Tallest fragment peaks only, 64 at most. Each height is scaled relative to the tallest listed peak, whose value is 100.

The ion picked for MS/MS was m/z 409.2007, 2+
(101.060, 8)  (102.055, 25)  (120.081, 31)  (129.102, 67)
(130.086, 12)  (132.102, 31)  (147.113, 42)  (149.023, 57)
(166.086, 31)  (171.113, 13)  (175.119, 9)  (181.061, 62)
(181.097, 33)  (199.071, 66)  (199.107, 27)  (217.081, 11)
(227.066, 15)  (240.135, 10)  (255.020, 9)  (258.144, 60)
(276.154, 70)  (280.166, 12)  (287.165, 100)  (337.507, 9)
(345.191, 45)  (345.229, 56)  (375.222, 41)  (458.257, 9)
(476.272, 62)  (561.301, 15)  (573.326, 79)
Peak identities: 147.113 is y1+ +K, 276.154 is y2+ +E, 375.222 is y3+ +V, 476.272 is y4+ +T, 573.326 is y5+ +P, 287.165 is y5++, 129.102 is y1-H2O+, 130.086 is y1-NH3+, 258.144 is y2-H2O+, 458.257 is y4-H2O+, 227.066 is b2-H2O+, 102.055 is a1+, 217.081 is a2+, 171.113 is internal PT-CO, 181.097 is internal PT-H2O, 199.107 is internal PT
Sequence: EDPTVEK
Match probability: 99%
Alternative assignments: none
Mods: none; Chemical formula: C34H56N8O15; Mass error: +0.4 ppm; Bond coverage: 5 of 6; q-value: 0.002; From protein: Alkaline protease 2 (alp2, P87184); Stretches of unproven order: E1-D2

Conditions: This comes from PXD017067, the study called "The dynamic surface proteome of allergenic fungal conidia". Live conidia washed in ammonium bicarbonate, shaved with trypsin for 5 min, filtered and dried; secreted proteins purified by C4 SPE and digested. Nano-RSLC C18 reversed-phase, Q Exactive Plus/HF, positive mode, Top10 DDA with HCD. Protease: trypsin.